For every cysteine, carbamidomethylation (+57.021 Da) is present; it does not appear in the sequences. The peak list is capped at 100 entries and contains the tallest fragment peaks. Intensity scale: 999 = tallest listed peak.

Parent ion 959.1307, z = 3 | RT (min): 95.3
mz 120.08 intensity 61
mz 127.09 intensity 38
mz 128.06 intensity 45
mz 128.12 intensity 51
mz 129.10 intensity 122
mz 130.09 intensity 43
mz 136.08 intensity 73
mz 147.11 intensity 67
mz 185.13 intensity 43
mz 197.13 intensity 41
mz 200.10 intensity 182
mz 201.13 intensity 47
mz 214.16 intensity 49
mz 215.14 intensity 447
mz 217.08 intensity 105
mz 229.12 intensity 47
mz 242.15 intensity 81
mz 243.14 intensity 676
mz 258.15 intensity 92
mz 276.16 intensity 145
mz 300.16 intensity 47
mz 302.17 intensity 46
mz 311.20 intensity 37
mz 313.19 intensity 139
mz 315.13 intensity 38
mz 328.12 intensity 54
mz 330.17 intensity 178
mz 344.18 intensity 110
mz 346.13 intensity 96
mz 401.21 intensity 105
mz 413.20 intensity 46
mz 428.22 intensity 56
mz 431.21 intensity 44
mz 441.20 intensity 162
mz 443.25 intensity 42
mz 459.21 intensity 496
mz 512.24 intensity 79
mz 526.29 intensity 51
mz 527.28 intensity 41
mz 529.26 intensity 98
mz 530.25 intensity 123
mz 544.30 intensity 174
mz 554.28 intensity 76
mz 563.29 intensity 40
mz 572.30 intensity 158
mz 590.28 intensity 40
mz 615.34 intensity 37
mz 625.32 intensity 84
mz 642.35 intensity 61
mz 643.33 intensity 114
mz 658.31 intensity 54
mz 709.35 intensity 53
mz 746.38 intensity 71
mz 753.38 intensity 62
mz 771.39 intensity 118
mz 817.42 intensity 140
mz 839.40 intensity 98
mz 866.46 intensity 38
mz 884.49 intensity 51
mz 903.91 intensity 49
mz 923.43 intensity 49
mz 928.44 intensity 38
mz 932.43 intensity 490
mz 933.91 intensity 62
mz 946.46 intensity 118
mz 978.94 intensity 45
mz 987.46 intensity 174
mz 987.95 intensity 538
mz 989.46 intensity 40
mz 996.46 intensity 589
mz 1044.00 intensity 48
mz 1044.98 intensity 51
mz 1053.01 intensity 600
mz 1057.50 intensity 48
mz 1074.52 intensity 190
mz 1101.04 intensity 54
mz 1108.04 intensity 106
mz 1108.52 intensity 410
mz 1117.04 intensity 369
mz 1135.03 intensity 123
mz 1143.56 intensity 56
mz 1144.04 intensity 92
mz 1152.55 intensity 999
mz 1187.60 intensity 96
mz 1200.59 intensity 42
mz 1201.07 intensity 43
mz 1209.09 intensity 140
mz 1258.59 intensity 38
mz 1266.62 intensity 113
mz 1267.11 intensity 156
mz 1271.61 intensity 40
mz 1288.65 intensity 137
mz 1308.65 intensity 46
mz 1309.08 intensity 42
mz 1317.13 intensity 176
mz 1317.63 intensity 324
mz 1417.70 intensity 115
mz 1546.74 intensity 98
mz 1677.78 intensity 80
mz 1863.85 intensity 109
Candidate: LETDIAQIQGEMEETIQEARNAEEK
Estimated confidence: firm
Modifications: none | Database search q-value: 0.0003 | Observed mass: 2874.370 Da | Stretches of unproven order: L1-E2, A22-E23
Interpreted peaks: {"y1-H2O": 129.10, "y1-NH3": 130.09, "y1": 147.11, "internal IA": 185.13, "internal AQ": 200.10, "internal DI-CO": 201.13, "internal QI-CO": 214.16, "a2": 215.14, "internal TD": 217.08, "internal DI": 229.12, "internal QI": 242.15, "b2": 243.14, "y2-H2O": 258.15, "y2": 276.16, "internal DIA": 300.16, "internal IAQ": 313.19, "internal QGE": 315.13, "internal ETD-H2O": 328.12, "internal TDI": 330.17, "b3": 344.18, "internal ETD": 346.13, "internal TDIA": 401.21, "internal DIAQ": 428.22, "a4": 431.21, "b4-H2O": 441.20, "b4": 459.21, "a5": 544.30, "b5-H2O": 554.28, "b5": 572.30, "y5": 590.28, "a6": 615.34, "b6-H2O": 625.32, "b6": 643.33, "y12²⁺": 709.35, "y6": 746.38, "b7-H2O": 753.38, "b7": 771.39, "y7": 817.42, "y14²⁺": 839.40, "b8-H2O": 866.46, "y15²⁺": 903.91, "y16-H2O²⁺": 923.43, "y16²⁺": 932.43, "y8": 946.46, "y17-H2O²⁺": 987.46, "y17-NH3²⁺": 987.95, "y17²⁺": 996.46, "y18-H2O²⁺": 1044.00, "y18²⁺": 1053.01, "y9-NH3": 1057.50, "y9": 1074.52, "y19-NH3²⁺": 1108.52, "y19²⁺": 1117.04, "b20-NH3²⁺": 1135.03, "b20²⁺": 1143.56, "y20-NH3²⁺": 1144.04, "y20²⁺": 1152.55, "y10": 1187.60, "b21²⁺": 1200.59, "y21²⁺": 1209.09, "y11": 1288.65, "y23²⁺": 1317.13, "y23²⁺ 13C": 1317.63, "y12": 1417.70, "y13": 1546.74, "y14": 1677.78, "y16": 1863.85}

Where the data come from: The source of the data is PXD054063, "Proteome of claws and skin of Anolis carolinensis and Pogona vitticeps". The study covers Anolis carolinensis and Pogona vitticeps. Experimental condition: material: back skin. Proteolytic enzyme: trypsin. Acquisition: HCD on Orbitrap Exploris 480.